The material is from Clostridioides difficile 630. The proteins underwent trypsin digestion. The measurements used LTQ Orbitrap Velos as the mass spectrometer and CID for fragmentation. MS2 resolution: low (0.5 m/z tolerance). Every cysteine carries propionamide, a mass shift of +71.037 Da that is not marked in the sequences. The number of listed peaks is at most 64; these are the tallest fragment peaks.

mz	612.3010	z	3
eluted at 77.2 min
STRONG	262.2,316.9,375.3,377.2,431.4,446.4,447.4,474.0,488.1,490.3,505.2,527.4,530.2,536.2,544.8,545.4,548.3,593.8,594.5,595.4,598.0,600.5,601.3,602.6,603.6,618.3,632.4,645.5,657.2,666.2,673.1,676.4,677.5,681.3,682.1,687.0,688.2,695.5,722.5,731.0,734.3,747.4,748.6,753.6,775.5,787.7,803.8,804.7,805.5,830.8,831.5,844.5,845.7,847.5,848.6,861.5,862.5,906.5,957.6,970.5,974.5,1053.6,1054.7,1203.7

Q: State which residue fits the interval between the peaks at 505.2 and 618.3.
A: The residue matching the gap of 113.1 is leucine or isoleucine (L/I), residue mass 113.1.

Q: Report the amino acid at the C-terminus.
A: It is arginine (R).

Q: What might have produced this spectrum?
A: FGNWLENLNDWAISR
Assignment confidence: firm, 99%

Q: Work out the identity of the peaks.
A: y2 (262.2); y3 (375.3); y4 (446.4); y5 (632.4); y5++ (316.9); y11++ (666.2); b4 (505.2); b5 (618.3); b10 (1203.7); b10++ (602.6); b11++ (695.5); b12++ (731.0); b13++ (787.7); y7++ or b7++ (431.4); y8++ or b8++ (488.1); b9++ or y9++ (544.8); y6 or b6 (747.4); y14++ or y7-NH3 (844.5); y7 or b7 (861.5); y8 or b8 (974.5); y4 M+1 (447.4)

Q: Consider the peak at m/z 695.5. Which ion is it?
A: Assignment for m/z 695.5: b11++, i.e. the first 11 residues (FGNWLENLNDW), charge 2+.

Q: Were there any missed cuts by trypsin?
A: Missed sites: 0.

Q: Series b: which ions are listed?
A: b4, b5, b10, b11, b12 and b13.